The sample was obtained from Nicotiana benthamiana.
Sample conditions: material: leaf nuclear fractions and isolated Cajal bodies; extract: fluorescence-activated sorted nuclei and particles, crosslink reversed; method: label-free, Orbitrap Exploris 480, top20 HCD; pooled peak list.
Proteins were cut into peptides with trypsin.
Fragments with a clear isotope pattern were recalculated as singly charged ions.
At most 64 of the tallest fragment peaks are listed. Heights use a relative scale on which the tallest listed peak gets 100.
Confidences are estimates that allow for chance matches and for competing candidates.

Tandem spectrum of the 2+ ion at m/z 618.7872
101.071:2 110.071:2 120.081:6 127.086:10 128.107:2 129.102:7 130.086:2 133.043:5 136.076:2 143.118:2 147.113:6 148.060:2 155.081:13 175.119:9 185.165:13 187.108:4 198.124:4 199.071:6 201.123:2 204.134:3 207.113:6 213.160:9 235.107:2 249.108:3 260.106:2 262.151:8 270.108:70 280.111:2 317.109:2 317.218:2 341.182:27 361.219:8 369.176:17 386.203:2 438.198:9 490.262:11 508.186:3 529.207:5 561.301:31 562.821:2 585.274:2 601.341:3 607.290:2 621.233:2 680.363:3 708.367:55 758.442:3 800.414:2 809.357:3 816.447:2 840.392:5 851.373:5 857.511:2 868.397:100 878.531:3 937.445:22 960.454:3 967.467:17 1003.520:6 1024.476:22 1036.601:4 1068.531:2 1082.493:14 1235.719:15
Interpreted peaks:
- 175.119: y1
- 262.151: y2
- 361.219: y3
- 490.262: y4
- 561.301: y5
- 708.367: y6
- 868.397: y7
- 967.467: y8
- 1082.493: y9
- 155.081: b2
- 270.108: b3
- 369.176: b4
- 529.207: b5
- 851.373: y7-NH3
- 127.086: a2
- 341.182: a4
- 187.108: int(VS)
- 260.106: int(VC[+57.0215])
- 508.186: int(C[+57.0215]FAE)
- 120.081: Imm-F
- 133.043: Imm-C(cam)
Match: [+26.0157]-AGDVC[+57.0215]FAEVSR
P(correct): 0.90
Modified residues: an acetaldehyde adduct on the N-terminus and carbamidomethylation on C5
Mass error: -0.5 ppm
Intensity explained: 67%
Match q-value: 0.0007
Observed mass: 1235.560 Da